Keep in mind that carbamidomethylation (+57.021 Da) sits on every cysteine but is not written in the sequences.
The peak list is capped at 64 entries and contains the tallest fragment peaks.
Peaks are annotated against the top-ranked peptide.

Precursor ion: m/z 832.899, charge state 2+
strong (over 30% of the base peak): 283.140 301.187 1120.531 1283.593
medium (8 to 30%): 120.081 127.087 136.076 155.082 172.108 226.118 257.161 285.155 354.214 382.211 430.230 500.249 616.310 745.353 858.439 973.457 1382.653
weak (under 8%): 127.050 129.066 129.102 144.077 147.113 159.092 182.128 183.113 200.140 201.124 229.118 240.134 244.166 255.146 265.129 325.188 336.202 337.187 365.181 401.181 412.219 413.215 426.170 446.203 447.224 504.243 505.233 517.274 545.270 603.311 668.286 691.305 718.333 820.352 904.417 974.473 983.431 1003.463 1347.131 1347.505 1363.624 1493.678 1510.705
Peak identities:
147.113 → y_1
244.166 → y_2
301.187 → y_3
430.230 → y_4
616.310 → y_5
745.353 → y_6
858.439 → y_7
973.457 → y_8
1120.531 → y_9
1283.593 → y_10
1382.653 → y_11
1510.705 → y_12
155.082 → b_2
283.140 → b_3
382.211 → b_4
545.270 → b_5
129.102 → y_1-H2O
412.219 → y_4-H2O
265.129 → b_3-H2O
365.181 → b_4-NH3
127.087 → a_2
255.146 → a_3
354.214 → a_4
517.274 → a_5
201.124 → DI-CO internal
226.118 → PQ internal
229.118 → DI internal
325.188 → PQV internal
505.233 → FDIE internal
120.081 → immonium F
136.076 → immonium Y
159.092 → immonium W
What it could be:
1) GPQVYFDIEWEGPK | 99%
Modified residues: none; Matched intensity: 79%; Residues whose order the peaks leave open: G1-P2

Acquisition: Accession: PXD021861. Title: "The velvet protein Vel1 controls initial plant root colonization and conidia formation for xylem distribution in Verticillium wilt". The biological material was derived from Verticillium dahliae JR2. Sample details: strain: JR2; material: mycelium; medium: potato dextrose medium; time: 72 h growth; extract: GFP-Trap affinity pull-down. Digested with trypsin. Instrument for these spectra: Q Exactive HF. Fragment peaks have been charge-reduced to 1+ wherever their charge could be determined.